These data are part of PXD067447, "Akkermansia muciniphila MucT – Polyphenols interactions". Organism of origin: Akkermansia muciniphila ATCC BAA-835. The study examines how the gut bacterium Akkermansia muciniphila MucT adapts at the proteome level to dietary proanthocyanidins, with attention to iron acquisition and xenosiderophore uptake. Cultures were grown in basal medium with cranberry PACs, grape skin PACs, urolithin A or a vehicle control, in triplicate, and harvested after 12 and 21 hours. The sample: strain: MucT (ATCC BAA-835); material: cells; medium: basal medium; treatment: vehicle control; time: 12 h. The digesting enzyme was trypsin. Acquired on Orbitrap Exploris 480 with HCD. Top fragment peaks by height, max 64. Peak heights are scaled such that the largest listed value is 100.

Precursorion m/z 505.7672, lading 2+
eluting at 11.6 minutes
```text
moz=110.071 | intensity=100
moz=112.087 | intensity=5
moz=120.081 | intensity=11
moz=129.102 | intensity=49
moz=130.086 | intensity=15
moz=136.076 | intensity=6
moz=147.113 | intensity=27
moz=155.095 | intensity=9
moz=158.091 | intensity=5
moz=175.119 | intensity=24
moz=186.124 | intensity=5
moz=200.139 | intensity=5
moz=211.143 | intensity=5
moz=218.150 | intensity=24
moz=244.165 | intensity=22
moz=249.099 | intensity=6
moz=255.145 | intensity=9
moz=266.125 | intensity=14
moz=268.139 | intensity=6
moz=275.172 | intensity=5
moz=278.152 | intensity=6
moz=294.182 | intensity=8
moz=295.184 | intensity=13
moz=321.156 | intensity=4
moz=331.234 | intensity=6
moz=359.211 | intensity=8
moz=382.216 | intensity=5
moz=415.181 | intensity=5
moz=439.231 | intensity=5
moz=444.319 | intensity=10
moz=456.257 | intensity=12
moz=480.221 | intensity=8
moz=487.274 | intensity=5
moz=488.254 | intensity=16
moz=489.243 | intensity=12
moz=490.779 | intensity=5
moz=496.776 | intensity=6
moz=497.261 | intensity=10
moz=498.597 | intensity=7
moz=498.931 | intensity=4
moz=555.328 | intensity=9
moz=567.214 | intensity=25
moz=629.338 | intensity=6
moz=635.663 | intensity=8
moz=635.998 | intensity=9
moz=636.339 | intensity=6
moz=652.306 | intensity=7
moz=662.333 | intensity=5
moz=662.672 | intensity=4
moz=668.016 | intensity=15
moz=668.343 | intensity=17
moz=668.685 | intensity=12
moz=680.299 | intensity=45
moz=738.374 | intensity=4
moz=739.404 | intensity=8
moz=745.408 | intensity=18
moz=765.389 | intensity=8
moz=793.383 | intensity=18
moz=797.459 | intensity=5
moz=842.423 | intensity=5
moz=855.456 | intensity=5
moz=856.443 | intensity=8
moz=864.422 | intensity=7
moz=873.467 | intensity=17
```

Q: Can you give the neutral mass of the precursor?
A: The neutral mass is 1009.520 Da, from (m/z − 1.00728) × 2.

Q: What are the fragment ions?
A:
  147.113 y1+ +K
  218.150 y2+ +A
  331.234 y3+ +L
  444.319 y4+ +L
  745.408 y7+ +DAD
  873.467 y8+ +Q
  266.125 b2+ +HQ
  567.214 b5+ +DAD
  680.299 b6+ +L
  793.383 b7+ +L
  864.422 b8+ +A
  129.102 y1-H2O+
  130.086 y1-NH3+
  200.139 y2-H2O+
  855.456 y8-H2O+
  856.443 y8-NH3+
  249.099 b2-NH3+
  652.306 a6+
  765.389 a7+
  415.181 internal DADL
  110.071 imm. H

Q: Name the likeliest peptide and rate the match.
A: HQDADLLAK (confident)

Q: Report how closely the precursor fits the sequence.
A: The calculated value is m/z 505.7669, and the resulting error is +0.6 ppm.

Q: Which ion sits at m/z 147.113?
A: The ion observed at m/z 147.113 is y1+. It represents the last residue (K), charge 1+.